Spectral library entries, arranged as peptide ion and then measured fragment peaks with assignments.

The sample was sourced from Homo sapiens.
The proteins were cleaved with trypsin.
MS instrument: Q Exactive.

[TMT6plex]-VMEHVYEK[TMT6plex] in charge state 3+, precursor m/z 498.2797
102.055 3 E immonium
110.072 100 H immonium
136.076 9 Y immonium
173.150 2
175.119 2
176.160 1
209.140 3
221.103 2
230.170 24 tag ion
235.144 3
248.181 2
249.099 1 internal EH-H2O
258.157 2
265.118 1
267.110 2 internal EH
301.243 4 a1
329.239 13 b1
354.689 1 b4-H2O^2
376.276 19 y1
432.284 2 a2
460.278 19 b2
487.307 2 y2-H2O
505.318 16 y2
561.326 14 a3
589.322 62 b3
668.381 29 y3
680.373 3
698.385 16 a4
726.380 34 b4
767.447 6 y4
995.600 4
Match probability: 99%

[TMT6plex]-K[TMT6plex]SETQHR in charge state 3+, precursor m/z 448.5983
101.071 5 Q immonium
110.071 100 H immonium
112.087 10 R-NH3 immonium
113.071 7
115.086 7
116.070 11
155.092 7
156.123 6
158.092 22 y1-NH3
175.119 97 y1
176.160 5
178.249 25
221.103 6
230.170 46 tag ion
247.196 5
249.098 4
252.145 12
277.139 5
294.218 5 b1^2
295.151 19 y2-NH3
312.178 12 y2
323.736 10
388.257 21
388.893 7
406.904 8
428.586 8
429.302 4
430.764 5
432.314 5
440.235 5 y3
442.921 6 precursor-NH3^3
452.285 5
480.797 6
507.804 6 b5-H2O^2
541.284 19 y4
559.433 13 a1
562.828 4
571.336 11
587.429 5 b1
593.331 32
648.384 4
740.333 5 y6-NH3
749.437 5
757.359 25 y6
803.502 35 b3
874.481 7
876.555 28 a4
877.493 11
886.540 7 b4-H2O
904.550 30 b4
921.576 24
959.503 4
1004.613 63 a5
1010.505 6
1012.531 5
1016.521 10
1027.527 19
1029.528 32
1032.608 50 b5
1033.548 36
1035.542 16
1114.615 16
1168.635 8
1186.654 70
Match probability: 99%